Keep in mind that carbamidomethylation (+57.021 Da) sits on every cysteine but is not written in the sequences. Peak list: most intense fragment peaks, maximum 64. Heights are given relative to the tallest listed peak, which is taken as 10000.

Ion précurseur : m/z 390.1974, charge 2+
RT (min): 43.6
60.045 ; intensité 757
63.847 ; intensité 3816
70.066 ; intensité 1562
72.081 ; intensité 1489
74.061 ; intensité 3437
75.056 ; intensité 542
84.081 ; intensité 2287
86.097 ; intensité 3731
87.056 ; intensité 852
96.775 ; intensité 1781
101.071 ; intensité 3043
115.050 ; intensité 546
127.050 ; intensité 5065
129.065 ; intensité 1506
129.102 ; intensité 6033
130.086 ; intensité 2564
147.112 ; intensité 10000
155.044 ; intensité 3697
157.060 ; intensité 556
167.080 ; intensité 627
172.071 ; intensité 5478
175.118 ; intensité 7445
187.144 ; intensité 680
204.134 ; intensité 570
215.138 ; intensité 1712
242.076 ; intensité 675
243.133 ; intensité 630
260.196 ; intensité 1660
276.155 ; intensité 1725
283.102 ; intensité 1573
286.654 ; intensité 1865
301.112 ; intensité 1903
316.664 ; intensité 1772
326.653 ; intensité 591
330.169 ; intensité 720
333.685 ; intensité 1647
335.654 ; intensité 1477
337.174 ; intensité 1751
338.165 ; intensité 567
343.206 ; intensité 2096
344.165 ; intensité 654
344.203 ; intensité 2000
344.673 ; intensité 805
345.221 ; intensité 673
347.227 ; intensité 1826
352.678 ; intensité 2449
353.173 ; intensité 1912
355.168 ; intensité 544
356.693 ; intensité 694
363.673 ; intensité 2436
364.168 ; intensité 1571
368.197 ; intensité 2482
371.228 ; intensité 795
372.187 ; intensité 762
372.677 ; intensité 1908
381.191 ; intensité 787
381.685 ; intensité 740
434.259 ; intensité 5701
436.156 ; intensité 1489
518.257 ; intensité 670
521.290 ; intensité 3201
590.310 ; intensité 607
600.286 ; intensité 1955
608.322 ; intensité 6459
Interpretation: GNSSSSLK - 99%
Mods: none; Theoretical neutral mass: 778.3821 Da; Share of listed intensity explained: 46%; Bonds covered: 6 of 7; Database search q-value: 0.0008; Order not fixed by the main ion series: G1-N2
Matched peaks: {"S immonium": 60.045, "K-NH3 immonium": 84.081, "L/I immonium": 86.097, "N immonium": 87.056, "y1-H2O+": 129.102, "y1-NH3+": 130.086, "y1+": 147.112, "b2-NH3+": 155.044, "b2+": 172.071, "b3-NH3+": 242.076, "y2+": 260.196, "y3+": 347.227, "y7-H2O++": 352.678, "y7-NH3++": 353.173, "p-H2O++": 381.191, "p-NH3++": 381.685, "y4+": 434.259, "y5+": 521.290, "y6-H2O+": 590.310, "y6+": 608.322}

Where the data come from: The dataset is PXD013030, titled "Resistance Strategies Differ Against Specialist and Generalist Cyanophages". Sample details: organism: Synechococcus; treatment: cyanophage infection. For digestion, trypsin was used. Spectra were acquired by HCD fragmentation; the instrument was Q Exactive.